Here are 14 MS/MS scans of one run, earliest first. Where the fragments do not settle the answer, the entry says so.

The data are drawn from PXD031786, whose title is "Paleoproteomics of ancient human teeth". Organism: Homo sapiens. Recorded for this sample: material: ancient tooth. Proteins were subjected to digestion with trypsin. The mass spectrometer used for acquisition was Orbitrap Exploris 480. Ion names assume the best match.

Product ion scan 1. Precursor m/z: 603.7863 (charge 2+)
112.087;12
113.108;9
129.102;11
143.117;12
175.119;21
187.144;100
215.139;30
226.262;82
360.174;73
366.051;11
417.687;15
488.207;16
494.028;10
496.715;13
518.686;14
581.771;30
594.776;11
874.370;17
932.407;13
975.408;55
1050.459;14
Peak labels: none made
Suggested sequence: unknown
Neutral mass: 1205.558 Da

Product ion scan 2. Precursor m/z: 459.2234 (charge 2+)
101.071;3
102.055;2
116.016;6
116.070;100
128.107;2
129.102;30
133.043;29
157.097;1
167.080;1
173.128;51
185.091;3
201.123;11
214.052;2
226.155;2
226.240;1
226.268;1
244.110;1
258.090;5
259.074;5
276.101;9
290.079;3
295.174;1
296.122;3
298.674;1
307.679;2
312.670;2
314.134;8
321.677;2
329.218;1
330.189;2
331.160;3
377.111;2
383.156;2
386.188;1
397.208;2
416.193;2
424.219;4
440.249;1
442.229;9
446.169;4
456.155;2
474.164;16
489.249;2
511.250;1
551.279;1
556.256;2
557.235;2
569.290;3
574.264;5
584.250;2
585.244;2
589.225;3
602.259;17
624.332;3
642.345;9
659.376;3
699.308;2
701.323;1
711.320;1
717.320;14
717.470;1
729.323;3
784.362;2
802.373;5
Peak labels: none made
Suggested sequence: none found
Neutral mass: 916.432 Da

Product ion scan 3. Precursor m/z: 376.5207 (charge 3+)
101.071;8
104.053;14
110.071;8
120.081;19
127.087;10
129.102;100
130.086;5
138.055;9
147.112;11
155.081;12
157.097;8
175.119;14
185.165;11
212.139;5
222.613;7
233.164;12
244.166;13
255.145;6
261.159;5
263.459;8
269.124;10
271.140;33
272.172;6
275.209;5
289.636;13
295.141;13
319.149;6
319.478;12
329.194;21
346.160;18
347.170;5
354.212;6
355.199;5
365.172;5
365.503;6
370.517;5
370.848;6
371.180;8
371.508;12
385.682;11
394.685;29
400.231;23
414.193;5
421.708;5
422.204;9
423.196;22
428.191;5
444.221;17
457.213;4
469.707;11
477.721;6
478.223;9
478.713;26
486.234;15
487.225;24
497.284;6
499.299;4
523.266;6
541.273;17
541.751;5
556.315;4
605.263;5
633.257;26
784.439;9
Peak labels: y1 (175.119), y2-NH3 (255.145), b2-NH3 (269.124), b5 2+ (271.140), y2 (272.172), prec-H2O 3+ (370.517), prec-NH3 3+ (370.848), prec-NH3 3+ M+1 (371.180), y8 2+ (421.708), b5-H2O (523.266), b5 (541.273)
Suggested sequence: REPASEDAPR (75%)
Neutral mass: 1126.540 Da

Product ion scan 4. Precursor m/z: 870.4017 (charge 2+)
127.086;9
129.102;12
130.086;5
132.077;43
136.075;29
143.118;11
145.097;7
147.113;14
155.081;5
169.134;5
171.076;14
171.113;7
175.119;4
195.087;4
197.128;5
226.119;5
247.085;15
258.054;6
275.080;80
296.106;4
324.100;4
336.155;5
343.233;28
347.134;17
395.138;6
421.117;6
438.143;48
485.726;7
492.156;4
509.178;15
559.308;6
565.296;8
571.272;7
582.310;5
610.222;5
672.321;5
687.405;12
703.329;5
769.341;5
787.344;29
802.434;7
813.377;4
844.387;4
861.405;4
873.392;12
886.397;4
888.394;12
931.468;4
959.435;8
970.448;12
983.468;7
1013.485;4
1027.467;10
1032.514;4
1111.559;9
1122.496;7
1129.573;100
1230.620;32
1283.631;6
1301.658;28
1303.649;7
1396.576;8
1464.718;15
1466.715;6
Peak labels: none made
Suggested sequence: not identified
Neutral mass: 1738.789 Da
Some peaks fit a peptide that may have been co-isolated: NC[+57.0215]YATPTEDKTDPVK [z=2] - y1 (147.113), b2 (275.080), y3 (343.233), b3 (438.143), b4 (509.178), y5 (559.308), y6 (687.405), y7 (802.434), y8 (931.468), y9 (1032.514), y10 (1129.573), y11 (1230.620), y12 (1301.658), b12 (1396.576), y13 (1464.718)

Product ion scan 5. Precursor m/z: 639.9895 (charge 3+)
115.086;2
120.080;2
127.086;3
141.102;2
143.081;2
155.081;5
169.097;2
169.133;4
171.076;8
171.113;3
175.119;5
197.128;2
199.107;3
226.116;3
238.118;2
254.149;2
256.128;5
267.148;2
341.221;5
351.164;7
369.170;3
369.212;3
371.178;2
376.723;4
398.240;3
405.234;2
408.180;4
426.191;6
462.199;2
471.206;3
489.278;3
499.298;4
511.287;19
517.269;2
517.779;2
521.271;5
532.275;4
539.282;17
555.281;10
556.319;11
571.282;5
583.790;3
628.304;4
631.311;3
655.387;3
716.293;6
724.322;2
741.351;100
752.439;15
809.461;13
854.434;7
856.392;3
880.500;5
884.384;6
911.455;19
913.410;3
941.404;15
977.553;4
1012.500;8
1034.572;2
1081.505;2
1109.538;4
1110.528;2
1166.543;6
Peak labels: none made
Suggested sequence: no reliable match
Neutral mass: 1916.947 Da

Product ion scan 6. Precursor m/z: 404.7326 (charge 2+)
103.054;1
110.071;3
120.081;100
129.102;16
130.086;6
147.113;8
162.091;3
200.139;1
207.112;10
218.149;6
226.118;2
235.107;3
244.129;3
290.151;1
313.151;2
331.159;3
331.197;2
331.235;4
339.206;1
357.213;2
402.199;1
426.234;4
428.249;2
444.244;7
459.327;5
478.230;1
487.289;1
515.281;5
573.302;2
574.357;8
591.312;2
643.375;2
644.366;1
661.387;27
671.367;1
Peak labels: Imm-F (120.081), y1-H2O (129.102), y1-NH3 (130.086), y1 (147.113), b2-H2O (226.118), b2 (244.129), b3-H2O (313.151), b3 (331.159), b4 (402.199)
Suggested sequence: KDSAFIK (50%) / YADAKLK (10%)
Another sequence also explains some of the peaks.
Neutral mass: 807.451 Da

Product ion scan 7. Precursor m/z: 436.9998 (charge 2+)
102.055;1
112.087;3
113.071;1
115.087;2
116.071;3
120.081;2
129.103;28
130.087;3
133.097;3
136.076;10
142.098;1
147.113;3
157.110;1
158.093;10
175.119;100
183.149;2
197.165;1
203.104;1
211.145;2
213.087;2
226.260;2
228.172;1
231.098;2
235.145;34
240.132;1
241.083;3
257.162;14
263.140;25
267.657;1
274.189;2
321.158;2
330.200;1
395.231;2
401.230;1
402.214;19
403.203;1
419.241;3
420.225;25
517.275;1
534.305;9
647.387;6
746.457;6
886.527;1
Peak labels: none made
Suggested sequence: none found
Neutral mass: 871.985 Da

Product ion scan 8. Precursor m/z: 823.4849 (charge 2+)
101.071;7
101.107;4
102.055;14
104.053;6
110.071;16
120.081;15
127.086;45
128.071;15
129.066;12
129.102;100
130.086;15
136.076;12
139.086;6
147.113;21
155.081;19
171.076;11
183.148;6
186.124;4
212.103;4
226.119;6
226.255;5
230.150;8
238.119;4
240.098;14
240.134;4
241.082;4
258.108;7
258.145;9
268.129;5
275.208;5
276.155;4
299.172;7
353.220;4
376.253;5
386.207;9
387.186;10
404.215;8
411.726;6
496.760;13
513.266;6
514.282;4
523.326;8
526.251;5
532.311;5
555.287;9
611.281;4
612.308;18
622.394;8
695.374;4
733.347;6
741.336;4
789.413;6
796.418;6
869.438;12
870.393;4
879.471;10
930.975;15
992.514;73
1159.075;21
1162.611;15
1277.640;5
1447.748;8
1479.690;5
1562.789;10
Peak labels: none made
Suggested sequence: not identified
Neutral mass: 1644.955 Da

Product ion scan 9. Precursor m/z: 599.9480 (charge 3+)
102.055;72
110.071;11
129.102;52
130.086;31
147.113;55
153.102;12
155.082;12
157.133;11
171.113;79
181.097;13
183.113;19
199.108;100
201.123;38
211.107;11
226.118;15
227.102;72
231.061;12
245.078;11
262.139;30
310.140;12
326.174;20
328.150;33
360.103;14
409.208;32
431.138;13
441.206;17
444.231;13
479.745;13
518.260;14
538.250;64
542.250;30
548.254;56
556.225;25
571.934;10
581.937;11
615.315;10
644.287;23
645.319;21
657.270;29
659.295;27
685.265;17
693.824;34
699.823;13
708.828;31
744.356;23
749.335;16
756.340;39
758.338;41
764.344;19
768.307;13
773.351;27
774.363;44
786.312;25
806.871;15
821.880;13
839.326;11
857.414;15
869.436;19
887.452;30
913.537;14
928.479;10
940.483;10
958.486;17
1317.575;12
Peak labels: none made
Suggested sequence: no peptide assigned
Neutral mass: 1796.822 Da

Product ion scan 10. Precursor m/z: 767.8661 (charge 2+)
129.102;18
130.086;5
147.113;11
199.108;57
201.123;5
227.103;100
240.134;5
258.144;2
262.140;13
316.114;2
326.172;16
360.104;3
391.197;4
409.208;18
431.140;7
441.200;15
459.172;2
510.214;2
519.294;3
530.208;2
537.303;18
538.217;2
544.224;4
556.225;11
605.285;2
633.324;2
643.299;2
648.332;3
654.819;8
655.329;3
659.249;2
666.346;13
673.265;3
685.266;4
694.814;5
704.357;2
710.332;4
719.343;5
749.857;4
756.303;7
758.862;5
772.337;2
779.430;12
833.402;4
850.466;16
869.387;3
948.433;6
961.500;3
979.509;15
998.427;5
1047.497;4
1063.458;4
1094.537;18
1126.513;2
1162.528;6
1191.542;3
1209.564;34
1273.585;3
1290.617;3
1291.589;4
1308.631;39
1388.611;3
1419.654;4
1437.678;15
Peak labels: none made
Suggested sequence: unknown
Neutral mass: 1533.718 Da

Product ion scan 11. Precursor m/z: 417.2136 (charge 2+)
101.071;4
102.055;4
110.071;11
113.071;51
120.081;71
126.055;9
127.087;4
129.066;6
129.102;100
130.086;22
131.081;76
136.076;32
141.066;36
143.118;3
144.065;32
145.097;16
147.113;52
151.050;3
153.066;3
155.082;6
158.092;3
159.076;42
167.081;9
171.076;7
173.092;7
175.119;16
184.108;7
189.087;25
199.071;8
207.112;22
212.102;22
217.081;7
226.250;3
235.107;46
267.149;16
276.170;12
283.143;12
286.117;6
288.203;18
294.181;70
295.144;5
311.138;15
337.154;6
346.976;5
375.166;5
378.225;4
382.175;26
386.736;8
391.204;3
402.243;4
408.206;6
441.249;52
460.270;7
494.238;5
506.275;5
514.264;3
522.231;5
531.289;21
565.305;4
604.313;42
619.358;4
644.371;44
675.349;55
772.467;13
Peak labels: Imm-F (120.081), y1-H2O (129.102), y1-NH3 (130.086), a2 (131.081), Imm-Y (136.076), b2-H2O (141.066), TA-CO internal (145.097), y1 (147.113), TA-H2O internal (155.082), b2 (159.076), TA internal (173.092), AY-CO internal (207.112), b3-H2O (212.102), AY internal (235.107), FF-CO internal (267.149), y2-H2O (276.170), YF-CO internal (283.143), y2 (294.181), FF internal (295.144), YF internal (311.138), b4-H2O (375.166), AYF internal (382.175), prec-H2O 2+ (408.206), y3 (441.249), b5-H2O (522.231), y4 (604.313), y5 (675.349)
Suggested sequence: GTAYFFK (90%)
Share of listed intensity explained: 70% | Backbone bonds with an ion: 5 of 6 | Protein match: Matrix metalloproteinase-20 (MMP20, O60882) | Protein's organism: Homo sapiens | Neutral mass: 832.413 Da

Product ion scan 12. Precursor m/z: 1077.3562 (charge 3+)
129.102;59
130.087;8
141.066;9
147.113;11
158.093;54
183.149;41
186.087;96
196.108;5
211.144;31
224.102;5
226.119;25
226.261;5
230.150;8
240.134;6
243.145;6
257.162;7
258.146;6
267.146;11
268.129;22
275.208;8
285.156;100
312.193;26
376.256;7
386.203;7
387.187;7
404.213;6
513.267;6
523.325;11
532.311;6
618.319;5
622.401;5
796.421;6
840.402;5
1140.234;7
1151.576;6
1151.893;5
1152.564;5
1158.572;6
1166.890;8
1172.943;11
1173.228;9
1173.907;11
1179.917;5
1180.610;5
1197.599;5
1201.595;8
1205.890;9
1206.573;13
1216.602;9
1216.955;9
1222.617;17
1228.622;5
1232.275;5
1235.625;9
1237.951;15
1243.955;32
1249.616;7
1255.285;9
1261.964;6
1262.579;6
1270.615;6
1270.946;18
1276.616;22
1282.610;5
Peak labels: none made
Suggested sequence: unknown
Neutral mass: 3229.047 Da

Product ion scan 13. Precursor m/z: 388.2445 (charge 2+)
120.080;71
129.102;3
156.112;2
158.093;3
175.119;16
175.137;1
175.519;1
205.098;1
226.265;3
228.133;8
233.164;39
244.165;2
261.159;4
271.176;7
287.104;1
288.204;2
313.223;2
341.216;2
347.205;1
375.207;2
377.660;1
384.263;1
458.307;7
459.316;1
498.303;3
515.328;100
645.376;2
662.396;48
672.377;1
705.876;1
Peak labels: Imm-F (120.080), y1-NH3 (158.093), y1 (175.119), FG internal (205.098), GGL internal (228.133), a2 (233.164), b2 (261.159), y2-NH3 (271.176), y2 (288.204), GGLL internal (341.216), y3-NH3 (384.263), y4 (458.307), y5-NH3 (498.303), y5 (515.328), y6-NH3 (645.376), y6 (662.396)
Suggested sequence: LFGGLLR (95%)
Share of listed intensity explained: 93% | Backbone bonds with an ion: 5 of 6 | Protein match: Cartilage-associated protein (CRTAP, O75718) | Protein's organism: Homo sapiens | Neutral mass: 774.474 Da

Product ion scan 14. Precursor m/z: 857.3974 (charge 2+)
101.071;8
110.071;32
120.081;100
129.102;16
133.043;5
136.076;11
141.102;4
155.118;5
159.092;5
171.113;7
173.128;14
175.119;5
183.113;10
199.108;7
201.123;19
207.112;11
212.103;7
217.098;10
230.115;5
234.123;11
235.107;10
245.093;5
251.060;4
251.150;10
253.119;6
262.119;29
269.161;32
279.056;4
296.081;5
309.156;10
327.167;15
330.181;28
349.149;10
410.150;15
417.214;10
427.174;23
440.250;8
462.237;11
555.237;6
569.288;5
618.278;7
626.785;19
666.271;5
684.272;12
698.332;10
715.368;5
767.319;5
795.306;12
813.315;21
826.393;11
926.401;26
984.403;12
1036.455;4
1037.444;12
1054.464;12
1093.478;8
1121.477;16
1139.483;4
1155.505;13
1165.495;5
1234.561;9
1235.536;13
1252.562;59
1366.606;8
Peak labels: none made
Suggested sequence: unknown
Neutral mass: 1712.780 Da